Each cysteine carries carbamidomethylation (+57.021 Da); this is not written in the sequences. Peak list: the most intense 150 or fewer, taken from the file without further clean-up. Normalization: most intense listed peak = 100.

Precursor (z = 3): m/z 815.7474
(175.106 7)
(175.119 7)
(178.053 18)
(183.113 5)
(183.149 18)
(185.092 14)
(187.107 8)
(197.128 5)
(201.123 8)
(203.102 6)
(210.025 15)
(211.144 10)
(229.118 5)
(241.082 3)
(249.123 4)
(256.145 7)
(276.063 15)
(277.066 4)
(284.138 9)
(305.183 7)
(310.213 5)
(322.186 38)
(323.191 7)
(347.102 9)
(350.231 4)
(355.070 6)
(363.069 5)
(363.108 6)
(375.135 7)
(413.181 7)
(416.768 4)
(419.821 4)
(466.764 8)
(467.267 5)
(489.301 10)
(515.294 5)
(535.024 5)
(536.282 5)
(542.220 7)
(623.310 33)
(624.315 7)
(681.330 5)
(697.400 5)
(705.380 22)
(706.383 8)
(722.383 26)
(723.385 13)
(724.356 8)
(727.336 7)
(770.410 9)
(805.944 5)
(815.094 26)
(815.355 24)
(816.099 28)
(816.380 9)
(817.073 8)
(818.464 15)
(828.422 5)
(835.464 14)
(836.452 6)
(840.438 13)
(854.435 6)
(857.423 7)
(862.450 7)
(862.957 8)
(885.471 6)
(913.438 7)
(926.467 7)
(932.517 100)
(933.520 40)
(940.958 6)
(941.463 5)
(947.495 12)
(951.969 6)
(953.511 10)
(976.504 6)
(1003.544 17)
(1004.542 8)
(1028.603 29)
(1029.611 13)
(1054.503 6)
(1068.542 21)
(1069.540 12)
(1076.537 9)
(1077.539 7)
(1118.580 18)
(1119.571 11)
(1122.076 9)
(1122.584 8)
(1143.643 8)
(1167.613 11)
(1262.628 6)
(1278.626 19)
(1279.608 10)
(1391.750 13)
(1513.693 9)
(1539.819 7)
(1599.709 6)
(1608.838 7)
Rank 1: AANGPMKGILDVCDAPLVSVDFR
Assignment confidence: 0.99
Not ruled out: none
Mods: only the fixed ones
Elemental formula: C106H173N29O33S2
Calculated monoisotopic mass: 2444.2192 Da
Precursor error: +0.5 ppm
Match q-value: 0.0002
Order not fixed by the main ion series: A1-I9, V20-D21
Matched peaks: {"175.119": "y1", "183.149": "internal PL-CO", "187.107": "internal VS", "201.123": "internal LD-CO", "211.144": "internal PL", "229.118": "internal LD", "276.063": "internal CD", "277.066": "internal CD+i", "310.213": "internal PLV", "322.186": "y2", "323.191": "y2+i", "347.102": "internal CDA", "375.135": "internal DVC", "466.764": "y8²⁺", "467.267": "y8²⁺+i", "536.282": "y4", "623.310": "y5", "624.315": "y5+i", "722.383": "y6", "723.385": "y6+i", "835.464": "y7", "840.438": "b9", "932.517": "y8", "933.520": "y8+i", "953.511": "b10", "1003.544": "y9", "1004.542": "y9+i", "1068.542": "b11", "1069.540": "b11+i", "1118.580": "y10", "1167.613": "b12", "1278.626": "y11", "1513.693": "b15"}

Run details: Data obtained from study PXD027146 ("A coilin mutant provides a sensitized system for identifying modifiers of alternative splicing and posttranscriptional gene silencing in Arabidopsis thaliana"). The sample analysed here came from Arabidopsis thaliana. Recorded for this sample: strain: Col-0; material: seedlings; time: 2 weeks old. Peptides were produced with trypsin as the protease. Measured on Q Exactive (HCD).